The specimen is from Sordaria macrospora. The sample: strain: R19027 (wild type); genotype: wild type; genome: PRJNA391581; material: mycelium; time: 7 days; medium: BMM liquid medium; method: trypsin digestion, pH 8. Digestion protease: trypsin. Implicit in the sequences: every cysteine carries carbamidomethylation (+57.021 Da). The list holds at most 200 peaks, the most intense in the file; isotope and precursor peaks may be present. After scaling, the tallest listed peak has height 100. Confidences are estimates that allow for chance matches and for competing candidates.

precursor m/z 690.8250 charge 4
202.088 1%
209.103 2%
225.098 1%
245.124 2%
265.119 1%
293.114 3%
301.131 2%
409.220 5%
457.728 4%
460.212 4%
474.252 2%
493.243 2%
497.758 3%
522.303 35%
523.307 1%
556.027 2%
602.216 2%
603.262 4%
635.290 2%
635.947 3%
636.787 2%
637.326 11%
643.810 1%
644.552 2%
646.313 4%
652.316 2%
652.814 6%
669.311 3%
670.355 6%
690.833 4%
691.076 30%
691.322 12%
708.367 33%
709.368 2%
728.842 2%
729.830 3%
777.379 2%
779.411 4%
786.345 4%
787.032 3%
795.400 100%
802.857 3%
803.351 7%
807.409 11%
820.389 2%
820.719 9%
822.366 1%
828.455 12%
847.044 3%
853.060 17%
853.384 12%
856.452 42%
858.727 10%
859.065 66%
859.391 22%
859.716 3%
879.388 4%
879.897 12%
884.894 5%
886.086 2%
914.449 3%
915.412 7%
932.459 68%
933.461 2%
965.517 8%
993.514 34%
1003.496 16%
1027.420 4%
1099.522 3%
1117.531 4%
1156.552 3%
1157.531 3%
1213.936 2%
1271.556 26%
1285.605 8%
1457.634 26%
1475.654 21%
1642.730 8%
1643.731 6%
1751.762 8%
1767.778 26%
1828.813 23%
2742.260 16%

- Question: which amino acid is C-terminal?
  Arginine, written R.

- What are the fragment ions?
  409.22 = y3; 522.30 = y4; 637.33 = y5; 708.37 = y6; 795.40 = y7; 932.46 = y8; 1003.50 = y9; 1117.53 = y10; 652.32 = y11++; 1475.65 = y13; 802.86 = y14++; 1767.78 = y15; 820.39 = y21+++; 858.73 = y22+++; 646.31 = b6; 856.45 = b8; 993.51 = b9; 1156.55 = b10; 1285.61 = b11; 822.37 = b14++; 879.39 = b15++; 1828.81 = b16; 245.12 = y2-NH3; 777.38 = y7-H2O; 914.45 = y8-H2O; 457.73 = y8-H2O++; 493.24 = y9-H2O++; 1099.52 = y10-H2O; 643.81 = y11-NH3++; 1457.63 = y13-H2O; 729.83 = y13-NH3++; 828.46 = a8; 965.52 = a9; 209.10 = internal-AH; 225.10 = internal-HS; 265.12 = internal-YE-CO; 293.11 = internal-YE; 301.13 = internal-HY; 460.21 = internal-DTSR; 523.31 = y4 isotope; 709.37 = y6 isotope; 933.46 = y8 isotope

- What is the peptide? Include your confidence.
  1. SVDTSRPIHYEGDWNAHSADIFSR 99%

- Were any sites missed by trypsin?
  Missed sites: 0.